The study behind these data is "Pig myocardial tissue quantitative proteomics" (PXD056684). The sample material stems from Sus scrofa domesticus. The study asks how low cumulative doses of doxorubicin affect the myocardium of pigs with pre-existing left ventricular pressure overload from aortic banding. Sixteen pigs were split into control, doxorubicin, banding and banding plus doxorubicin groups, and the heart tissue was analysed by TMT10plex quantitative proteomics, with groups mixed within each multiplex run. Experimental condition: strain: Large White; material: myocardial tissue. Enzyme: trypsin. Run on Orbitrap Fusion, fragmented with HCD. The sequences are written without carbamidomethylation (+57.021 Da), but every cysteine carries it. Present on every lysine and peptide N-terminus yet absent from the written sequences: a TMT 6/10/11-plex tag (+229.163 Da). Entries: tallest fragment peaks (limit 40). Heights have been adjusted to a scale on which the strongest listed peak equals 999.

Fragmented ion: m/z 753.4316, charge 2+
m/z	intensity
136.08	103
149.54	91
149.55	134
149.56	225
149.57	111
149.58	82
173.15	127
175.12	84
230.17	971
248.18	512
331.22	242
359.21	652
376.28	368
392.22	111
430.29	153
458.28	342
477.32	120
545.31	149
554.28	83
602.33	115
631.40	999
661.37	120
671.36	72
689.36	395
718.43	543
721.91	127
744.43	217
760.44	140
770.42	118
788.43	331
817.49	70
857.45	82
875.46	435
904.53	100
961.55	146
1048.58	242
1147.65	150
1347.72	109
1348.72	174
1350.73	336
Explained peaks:
y4 631.40
whole tag 230.17
b1 359.21
y5 718.43
b7 875.46
b5 689.36
y1 376.28
b2 458.28
b6 788.43
a1 331.22
y9 1048.58
precursor-H2O++ 744.43
a2 430.29
y10 1147.65
b3 545.31
y8 961.55
a6 760.44
a5 661.37
y2 477.32
b6-H2O 770.42
b4 602.33
y7 904.53
b7-H2O 857.45
b5-H2O 671.36
y6 817.49
Proposed sequence: EVSGSVSPGTK
Posterior probability: 99%
Modifications: only the fixed ones
Theoretical neutral mass: 1504.8503 Da
Mass error: -1.1 ppm
Bond coverage: 9 of 10
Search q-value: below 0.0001
Precursor neutral mass: 1504.849 Da
Order not shown by the fragments: P8-G9